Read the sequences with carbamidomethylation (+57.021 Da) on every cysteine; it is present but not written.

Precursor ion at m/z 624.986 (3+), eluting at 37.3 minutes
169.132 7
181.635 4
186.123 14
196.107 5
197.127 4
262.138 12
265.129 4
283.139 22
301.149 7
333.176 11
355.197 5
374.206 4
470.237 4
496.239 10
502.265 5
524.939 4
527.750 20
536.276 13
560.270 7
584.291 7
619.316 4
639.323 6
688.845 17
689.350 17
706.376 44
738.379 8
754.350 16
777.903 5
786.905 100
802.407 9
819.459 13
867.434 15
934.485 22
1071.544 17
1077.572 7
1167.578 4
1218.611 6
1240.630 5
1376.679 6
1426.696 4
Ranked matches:
  DGKPVSAFHDIPLYADK: 99%
Molecular formula: C86H129N21O26 | Bond coverage: 11 of 16 | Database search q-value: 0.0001 | Taxon: Saccharomyces cerevisiae
Peak identities: [(169.132, "internal PV-CO"), (186.123, "internal GK"), (197.127, "internal PV"), (262.138, "y2"), (283.139, "b3-H2O"), (301.149, "b3"), (333.176, "y3"), (355.197, "internal PVSA"), (374.206, "internal PLY"), (470.237, "b9++"), (496.239, "y4"), (502.265, "internal PVSAF"), (524.939, "y14+++"), (527.750, "b10++"), (536.276, "y9++"), (560.270, "internal PLYAD"), (584.291, "b11++"), (619.316, "p-NH3+++"), (639.323, "internal PVSAFH"), (688.845, "y12++"), (689.350, "y12++ 13C"), (706.376, "y6"), (738.379, "y13++"), (777.903, "y14-H2O++"), (786.905, "y14++"), (802.407, "b8"), (819.459, "y7"), (934.485, "y8"), (1071.544, "y9"), (1167.578, "b11"), (1218.611, "y10"), (1376.679, "y12")]

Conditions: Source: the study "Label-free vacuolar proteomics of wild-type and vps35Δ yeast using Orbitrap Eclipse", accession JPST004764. The sample was obtained from Saccharomyces cerevisiae. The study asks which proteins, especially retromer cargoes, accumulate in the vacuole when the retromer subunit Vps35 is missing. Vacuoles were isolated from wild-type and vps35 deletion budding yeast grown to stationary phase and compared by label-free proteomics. Vacuole isolation from stationary-phase cells; digestion with the Preomics iST kit; label-free DDA on an Orbitrap Eclipse with FAIMS (-45/-65 V); Proteome Discoverer search against UniProt yeast, 1% FDR. Experimental condition: strain: BY4741; material: isolated vacuoles; genotype: vps35 deletion; time: stationary phase. Proteins were digested with trypsin. The spectra come from Orbitrap Eclipse, and fragmentation was by HCD.